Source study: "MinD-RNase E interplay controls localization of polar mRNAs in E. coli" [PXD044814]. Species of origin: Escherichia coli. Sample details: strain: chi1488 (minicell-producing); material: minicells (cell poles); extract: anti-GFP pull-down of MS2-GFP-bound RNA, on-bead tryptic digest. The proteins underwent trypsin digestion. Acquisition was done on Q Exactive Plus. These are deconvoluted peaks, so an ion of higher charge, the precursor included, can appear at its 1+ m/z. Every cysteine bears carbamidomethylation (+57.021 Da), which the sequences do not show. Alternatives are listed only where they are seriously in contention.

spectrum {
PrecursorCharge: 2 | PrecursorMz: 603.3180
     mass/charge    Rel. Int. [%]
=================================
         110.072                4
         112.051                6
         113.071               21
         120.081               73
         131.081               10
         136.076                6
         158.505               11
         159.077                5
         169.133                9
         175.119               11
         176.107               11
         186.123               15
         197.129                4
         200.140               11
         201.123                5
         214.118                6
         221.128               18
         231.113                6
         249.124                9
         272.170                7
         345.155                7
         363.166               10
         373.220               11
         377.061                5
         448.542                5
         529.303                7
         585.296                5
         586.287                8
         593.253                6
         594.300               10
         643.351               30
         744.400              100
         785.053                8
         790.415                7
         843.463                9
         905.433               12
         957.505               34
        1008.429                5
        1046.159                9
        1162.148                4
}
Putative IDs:
* FTNVTNGVTPR	0.99
Calculated mass: 1204.6200 Da | Mass error: +1.2 ppm | Cleavages seen: 8 of 10 | Taxon: Escherichia coli | Precursor neutral mass: 1204.621 Da | Order not fixed by the main ion series: F1-T2, G7-V8
Ion assignments:
ion	m/z
immonium F	120.081
y1	175.119
internal NV-CO	186.123
internal VT	201.123
internal NV	214.118
a2	221.128
b2-H2O	231.113
b2	249.124
y2	272.170
b3-H2O	345.155
b3	363.166
y3	373.220
y5	529.303
precursor-H2O^2	594.300
y6	643.351
y7	744.400
y8	843.463
y9	957.505